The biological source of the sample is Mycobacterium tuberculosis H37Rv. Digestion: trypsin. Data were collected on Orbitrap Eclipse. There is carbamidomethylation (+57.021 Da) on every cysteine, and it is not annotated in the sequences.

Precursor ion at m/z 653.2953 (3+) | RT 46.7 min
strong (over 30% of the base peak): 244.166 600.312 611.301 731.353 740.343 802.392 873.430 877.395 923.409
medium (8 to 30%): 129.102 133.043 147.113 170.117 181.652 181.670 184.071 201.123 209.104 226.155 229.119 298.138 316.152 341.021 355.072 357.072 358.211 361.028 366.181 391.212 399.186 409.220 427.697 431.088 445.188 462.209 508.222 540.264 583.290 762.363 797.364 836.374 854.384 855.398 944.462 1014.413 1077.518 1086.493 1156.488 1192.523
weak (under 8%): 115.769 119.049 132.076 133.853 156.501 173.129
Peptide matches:
1. AHTVMAEGGCAAAMGNANPK [very high, 99%]
Mass error: +1.9 ppm
Matched intensity: 65%
Backbone bonds with an ion: 15 of 19
Organism: Mycobacterium tuberculosis
Order not fixed by the main ion series: A1-H2, T3-V4, G15-A17
Matched peaks: 147.113 is y1 +K; 244.166 is y2 +P; 358.211 is y3 +N; 600.312 is y6 +GNA; 731.353 is y7 +M; 366.181 is y7(2+); 802.392 is y8 +A; 873.430 is y9 +A; 944.462 is y10 +A; 209.104 is b2 +AH; 409.220 is b4 +TV; 540.264 is b5 +M; 611.301 is b6 +A; 740.343 is b7 +E; 797.364 is b8 +G; 399.186 is b8(2+); 854.384 is b9 +G; 427.697 is b9(2+); 1014.413 is b10 +C; 1156.488 is b12 +AA; 129.102 is y1-H2O; 226.155 is y2-H2O; 583.290 is y6-NH3; 391.212 is b4-H2O; 836.374 is b9-H2O; 173.129 is internal TV-CO; 201.123 is internal TV; 133.043 is imm C(cam)